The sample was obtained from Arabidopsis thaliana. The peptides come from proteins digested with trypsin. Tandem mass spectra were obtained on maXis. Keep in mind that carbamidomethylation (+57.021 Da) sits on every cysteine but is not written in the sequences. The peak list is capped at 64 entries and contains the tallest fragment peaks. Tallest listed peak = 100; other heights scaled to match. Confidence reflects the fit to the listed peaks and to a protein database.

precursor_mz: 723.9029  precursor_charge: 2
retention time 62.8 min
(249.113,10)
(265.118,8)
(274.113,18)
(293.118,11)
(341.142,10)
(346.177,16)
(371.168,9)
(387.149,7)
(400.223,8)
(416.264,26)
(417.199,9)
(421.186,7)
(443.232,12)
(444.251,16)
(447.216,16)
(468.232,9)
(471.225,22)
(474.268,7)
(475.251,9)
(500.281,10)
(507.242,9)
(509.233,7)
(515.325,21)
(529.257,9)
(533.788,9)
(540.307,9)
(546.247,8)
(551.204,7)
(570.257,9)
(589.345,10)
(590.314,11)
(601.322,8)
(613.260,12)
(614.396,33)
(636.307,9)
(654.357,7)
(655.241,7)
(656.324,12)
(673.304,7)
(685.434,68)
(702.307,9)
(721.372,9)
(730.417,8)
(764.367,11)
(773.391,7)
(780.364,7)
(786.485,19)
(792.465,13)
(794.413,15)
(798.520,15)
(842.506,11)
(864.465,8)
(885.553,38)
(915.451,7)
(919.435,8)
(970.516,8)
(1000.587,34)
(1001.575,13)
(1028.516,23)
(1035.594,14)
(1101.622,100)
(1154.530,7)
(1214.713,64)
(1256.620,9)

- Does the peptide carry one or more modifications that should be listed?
  No, none.

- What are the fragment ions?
  y3 416.264; y4 515.325; y5 614.396; y6 685.434; y7 798.520; y8 885.553; y9 1000.587; y10 1101.622; y11 1214.713; b3 346.177; internal-ITDS 417.199

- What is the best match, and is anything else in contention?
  {"TMITDSLAVVLQR": "99%"}

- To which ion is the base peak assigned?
  Peak at m/z 1101.622, assigned y10: the last 10 residues (TDSLAVVLQR), charge 1+.

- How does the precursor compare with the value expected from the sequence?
  A theoretical m/z of 723.9029 puts the error at 0.0 ppm.